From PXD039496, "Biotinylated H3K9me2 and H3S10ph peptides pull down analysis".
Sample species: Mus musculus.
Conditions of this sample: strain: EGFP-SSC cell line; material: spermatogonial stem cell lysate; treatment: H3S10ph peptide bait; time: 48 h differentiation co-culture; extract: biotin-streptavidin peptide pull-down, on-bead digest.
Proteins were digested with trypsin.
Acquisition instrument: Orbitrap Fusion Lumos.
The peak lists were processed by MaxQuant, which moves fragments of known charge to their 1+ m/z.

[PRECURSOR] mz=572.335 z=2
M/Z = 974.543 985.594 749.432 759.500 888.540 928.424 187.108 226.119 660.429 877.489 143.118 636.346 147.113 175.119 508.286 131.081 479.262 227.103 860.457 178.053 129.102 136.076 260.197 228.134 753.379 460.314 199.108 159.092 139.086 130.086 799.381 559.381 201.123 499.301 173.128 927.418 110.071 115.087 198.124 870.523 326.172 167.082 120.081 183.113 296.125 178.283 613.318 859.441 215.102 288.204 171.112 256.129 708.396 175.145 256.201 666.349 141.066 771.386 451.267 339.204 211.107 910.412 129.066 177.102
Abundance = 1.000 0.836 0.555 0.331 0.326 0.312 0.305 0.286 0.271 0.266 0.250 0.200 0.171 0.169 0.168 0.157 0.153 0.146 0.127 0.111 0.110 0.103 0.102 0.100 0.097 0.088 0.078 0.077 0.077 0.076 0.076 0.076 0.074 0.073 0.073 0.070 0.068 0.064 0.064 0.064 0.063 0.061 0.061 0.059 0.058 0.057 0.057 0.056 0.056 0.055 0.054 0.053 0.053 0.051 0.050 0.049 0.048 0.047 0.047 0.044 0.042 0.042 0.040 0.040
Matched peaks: y1-H2O = 129.102, y1-NH3 = 130.086, a1 = 131.081, y1 = 147.113, a2 = 228.134, b2 = 256.129, y2 = 260.197, int(PEV) = 326.172, y4 = 460.314, y5 = 559.381, int(PEVTVS) = 613.318, y6 = 660.429, b6-H2O = 666.349, b7-H2O = 753.379, y7 = 759.500, b7 = 771.386, y8-H2O = 870.523, y8 = 888.540, y9 = 985.594
Peptide matches: {"(+57.02)-TPEVTVSIIK": "75%"}